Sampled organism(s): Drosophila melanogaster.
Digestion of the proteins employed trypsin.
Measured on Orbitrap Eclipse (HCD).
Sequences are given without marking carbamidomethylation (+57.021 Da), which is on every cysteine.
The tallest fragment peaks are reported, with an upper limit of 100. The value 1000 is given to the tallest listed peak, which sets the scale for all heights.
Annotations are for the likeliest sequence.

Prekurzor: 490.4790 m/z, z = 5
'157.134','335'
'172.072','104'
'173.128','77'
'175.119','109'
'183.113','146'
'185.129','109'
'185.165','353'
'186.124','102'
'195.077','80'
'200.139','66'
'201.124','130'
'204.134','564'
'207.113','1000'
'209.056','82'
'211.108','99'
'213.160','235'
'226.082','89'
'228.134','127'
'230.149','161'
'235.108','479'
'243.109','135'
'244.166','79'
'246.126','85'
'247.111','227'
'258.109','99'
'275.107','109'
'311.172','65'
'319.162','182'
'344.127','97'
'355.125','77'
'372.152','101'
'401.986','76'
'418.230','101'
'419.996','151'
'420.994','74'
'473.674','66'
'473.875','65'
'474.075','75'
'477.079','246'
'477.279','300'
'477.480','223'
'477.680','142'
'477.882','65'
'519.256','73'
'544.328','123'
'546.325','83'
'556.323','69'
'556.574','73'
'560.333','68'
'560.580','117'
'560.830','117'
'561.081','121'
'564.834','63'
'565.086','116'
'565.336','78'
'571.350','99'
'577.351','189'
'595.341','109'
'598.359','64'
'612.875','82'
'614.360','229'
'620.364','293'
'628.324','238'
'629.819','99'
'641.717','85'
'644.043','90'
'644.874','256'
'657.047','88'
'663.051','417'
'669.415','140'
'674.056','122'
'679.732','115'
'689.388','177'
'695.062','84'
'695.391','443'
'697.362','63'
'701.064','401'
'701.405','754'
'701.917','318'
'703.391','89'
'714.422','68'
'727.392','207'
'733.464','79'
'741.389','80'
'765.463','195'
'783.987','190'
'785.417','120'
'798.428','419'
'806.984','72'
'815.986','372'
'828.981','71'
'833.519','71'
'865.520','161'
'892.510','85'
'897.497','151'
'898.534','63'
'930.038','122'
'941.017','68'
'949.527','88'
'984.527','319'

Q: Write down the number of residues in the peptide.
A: Residues: 22.

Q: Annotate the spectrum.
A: a2 = 207.113 | y2 = 204.134 | b2 = 235.108 | y18^3 = 663.051 | y19^3 = 701.064 | y14^2 = 815.986 | y16^3 = 620.364 | y11^2 = 644.874 | y13^2 = 765.463 | y14-CH4SO^2 = 783.987 | y15^3 = 577.351 | y3 = 319.162 | y15^2 = 865.520 | p-CH4SO^5 = 477.680 | int NGA = 243.109 | y14^3 = 544.328 | y16^2 = 930.038 | y10^2 = 595.341 | y2-H2O = 186.124 | int NGAE = 372.152 | y4 = 418.230 | int GAE = 258.109 | y17^3 = 644.043 | y5 = 546.325 | y11-CH4SO^2 = 612.875 | y13-CH4SO^2 = 733.464 | b5 = 519.256 | y14-H2O^2 = 806.984 | y15-CH4SO^2 = 833.519 | p-CH4SO^5 iso1 = 477.882

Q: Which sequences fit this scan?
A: YALNGAEVTKIVM[Oxidation]QRLVKVDGK
Probability: 99%
Other contenders: none found

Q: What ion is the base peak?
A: The annotation at m/z 207.113 is a2, which stands for the first 2 residues (YA), charge 1+, minus CO.